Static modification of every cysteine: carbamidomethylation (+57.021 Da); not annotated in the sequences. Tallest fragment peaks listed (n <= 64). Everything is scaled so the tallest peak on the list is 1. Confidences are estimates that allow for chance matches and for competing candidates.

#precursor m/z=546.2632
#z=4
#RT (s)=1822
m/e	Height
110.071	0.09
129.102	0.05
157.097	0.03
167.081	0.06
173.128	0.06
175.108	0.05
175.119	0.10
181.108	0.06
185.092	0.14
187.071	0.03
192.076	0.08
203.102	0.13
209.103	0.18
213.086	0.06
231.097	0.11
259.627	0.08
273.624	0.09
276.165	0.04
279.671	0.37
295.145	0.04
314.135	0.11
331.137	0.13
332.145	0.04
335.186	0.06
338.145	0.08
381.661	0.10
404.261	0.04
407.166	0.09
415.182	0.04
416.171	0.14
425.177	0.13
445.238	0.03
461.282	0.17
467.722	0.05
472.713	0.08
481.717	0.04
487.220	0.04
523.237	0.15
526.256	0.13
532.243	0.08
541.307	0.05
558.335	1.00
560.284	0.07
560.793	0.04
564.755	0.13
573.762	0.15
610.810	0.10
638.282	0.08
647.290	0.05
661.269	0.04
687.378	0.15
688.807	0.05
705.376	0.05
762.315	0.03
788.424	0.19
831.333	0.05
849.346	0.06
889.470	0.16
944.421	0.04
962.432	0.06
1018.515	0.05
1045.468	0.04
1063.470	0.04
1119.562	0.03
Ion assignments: 175.119 y1 +R | 276.165 y2 +T | 404.261 y3 +K | 461.282 y4 +G | 558.335 y5 +P | 279.671 y5 2+ | 687.378 y6 +E | 788.424 y7 +T | 889.470 y8 +T | 445.238 y8 2+ | 1018.515 y9 +E | 1119.562 y10 +T | 560.284 y10 2+ | 610.810 y11 2+ +T | 209.103 b2 +AH | 338.145 b3 +E | 273.624 b5 2+ +AH | 661.269 b6 +D | 331.137 b6 2+ | 762.315 b7 +T | 381.661 b7 2+ | 849.346 b8 +S | 425.177 b8 2+ | 962.432 b9 +L | 481.717 b9 2+ | 1063.470 b10 +T | 532.243 b10 2+ | 647.290 b12 2+ +TE | 541.307 y5-NH3 | 335.186 y6-H2O 2+ | 831.333 b8-H2O | 416.171 b8-H2O 2+ | 944.421 b9-H2O | 472.713 b9-H2O 2+ | 1045.468 b10-H2O | 523.237 b10-H2O 2+ | 573.762 b11-H2O 2+ | 638.282 b12-H2O 2+ | 688.807 b13-H2O 2+ | 181.108 a2 | 175.108 int TT-CO | 185.092 int TT-H2O | 203.102 int TT | 213.086 int TE-H2O | 231.097 int TE | 314.135 int TTE-H2O | 332.145 int TTE | 110.071 imm(H)
Match: AHEAHDTSLTTETTEPGKTR [confident, 99%]
PTMs: none | Formula: C89H144N28O36 | Theoretical neutral mass: 2181.0298 Da | Bonds covered: 17 of 19 | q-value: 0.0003 | Observed mass: 2181.024 Da | Order not shown by the fragments: A1-H2, A4-H5

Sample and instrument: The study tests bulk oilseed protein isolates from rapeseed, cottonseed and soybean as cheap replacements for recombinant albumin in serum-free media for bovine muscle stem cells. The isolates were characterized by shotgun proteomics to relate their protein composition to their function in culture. The sample: organism: Brassica napus; material: rapeseed protein isolate; extract: alkaline extraction, acid precipitation, soluble at pH 7.2, ultrafiltration 3 kDa. The proteins had been digested by trypsin. Tandem mass spectra were obtained on Orbitrap Exploris 480 by means of HCD fragmentation.